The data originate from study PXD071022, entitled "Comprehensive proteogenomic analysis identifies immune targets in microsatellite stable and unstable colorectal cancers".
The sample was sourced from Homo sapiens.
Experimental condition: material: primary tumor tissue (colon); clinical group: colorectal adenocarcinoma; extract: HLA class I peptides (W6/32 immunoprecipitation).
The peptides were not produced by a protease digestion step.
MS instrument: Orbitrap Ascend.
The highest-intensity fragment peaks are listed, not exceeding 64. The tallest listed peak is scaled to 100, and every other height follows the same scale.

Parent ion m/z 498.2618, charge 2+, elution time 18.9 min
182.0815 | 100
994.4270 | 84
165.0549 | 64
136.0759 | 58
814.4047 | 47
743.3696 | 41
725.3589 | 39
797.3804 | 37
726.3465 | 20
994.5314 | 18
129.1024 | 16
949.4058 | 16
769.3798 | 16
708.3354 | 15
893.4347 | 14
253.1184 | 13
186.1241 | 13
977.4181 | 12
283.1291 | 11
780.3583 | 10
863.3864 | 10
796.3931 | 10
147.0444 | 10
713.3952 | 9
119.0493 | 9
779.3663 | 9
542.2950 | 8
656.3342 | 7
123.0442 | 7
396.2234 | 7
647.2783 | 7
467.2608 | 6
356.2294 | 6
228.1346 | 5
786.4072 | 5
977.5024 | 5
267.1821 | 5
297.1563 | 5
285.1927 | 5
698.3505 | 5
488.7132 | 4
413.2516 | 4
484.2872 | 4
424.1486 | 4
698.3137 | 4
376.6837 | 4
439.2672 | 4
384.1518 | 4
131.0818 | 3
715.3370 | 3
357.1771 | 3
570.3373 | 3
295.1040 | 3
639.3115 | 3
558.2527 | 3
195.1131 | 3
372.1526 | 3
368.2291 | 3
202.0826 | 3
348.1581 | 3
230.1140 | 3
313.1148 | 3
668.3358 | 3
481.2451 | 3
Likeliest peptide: KQVQTQTY, good
Monoisotopic mass: 994.5084 Da | Precursor error: +0.7 ppm | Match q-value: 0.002 | Taxon: Homo sapiens | Observed mass: 994.509 Da | Stretches of unproven order: K1-V3, T5-Q6
Peaks accounted for:
182.0815,y1+
283.1291,y2+
356.2294,b3+
484.2872,b4+
713.3952,b6+
467.2608,b4-NH3+
136.0759,Y immonium
Apparently also in the isolation window: GKVQENSAY, charge 2, m/z 498.24; its peaks: b2+ 186.1241, y2+ 253.1184, b3+ 285.1927, b4+ 413.2516, b5+ 542.2950, b6+ 656.3342, b7+ 743.3696, b8+ 814.4047